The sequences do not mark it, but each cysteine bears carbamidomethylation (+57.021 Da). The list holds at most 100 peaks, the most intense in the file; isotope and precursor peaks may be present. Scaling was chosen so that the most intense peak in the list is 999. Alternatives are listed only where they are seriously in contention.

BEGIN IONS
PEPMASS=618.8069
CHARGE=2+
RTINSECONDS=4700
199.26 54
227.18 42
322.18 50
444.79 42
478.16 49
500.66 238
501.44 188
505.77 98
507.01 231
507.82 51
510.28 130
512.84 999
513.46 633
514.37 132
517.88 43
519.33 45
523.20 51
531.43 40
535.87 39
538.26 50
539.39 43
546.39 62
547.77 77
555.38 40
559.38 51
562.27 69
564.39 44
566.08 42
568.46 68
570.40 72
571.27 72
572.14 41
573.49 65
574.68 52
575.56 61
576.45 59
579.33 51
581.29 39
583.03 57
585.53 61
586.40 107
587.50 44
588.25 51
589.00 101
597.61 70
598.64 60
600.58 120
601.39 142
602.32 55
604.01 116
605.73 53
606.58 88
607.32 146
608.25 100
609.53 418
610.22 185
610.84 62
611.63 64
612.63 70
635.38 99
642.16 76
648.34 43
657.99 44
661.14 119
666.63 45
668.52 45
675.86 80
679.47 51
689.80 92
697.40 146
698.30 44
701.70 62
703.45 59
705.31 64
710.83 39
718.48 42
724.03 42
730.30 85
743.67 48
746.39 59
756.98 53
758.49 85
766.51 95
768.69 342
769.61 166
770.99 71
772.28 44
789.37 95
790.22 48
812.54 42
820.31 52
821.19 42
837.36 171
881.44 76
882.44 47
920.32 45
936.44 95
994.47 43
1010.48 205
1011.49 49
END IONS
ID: LLEDMQNAFR
Probability correct: 0.90
Molecular formula: C53H85N15O17S
Mass error: +1.9 ppm
Explained intensity: 14%
Bonds covered: 6 of 9
Protein's organism: Homo sapiens
Measured neutral mass: 1235.599 Da
Specificity: one end was not made by the enzyme
Residues the ladder does not order: N7-A8, F9-R10
Interpreted peaks:
609.53 → p-H2O^2
1010.48 → y8
635.38 → y5
505.77 → y8^2
766.51 → y6
730.30 → b6
881.44 → y7
199.26 → a2
322.18 → y2
1011.49 → y8+i
882.44 → y7+i
227.18 → b2

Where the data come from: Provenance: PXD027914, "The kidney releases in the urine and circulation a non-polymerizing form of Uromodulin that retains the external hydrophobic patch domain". Sampled organism(s): Homo sapiens. The sample: method: Orbitrap Fusion Lumos, trypsin digest, CID. The peptides result from digestion with trypsin. The technique used to fragment the peptides was CID. Fragment m/z values are accurate only to about 0.5.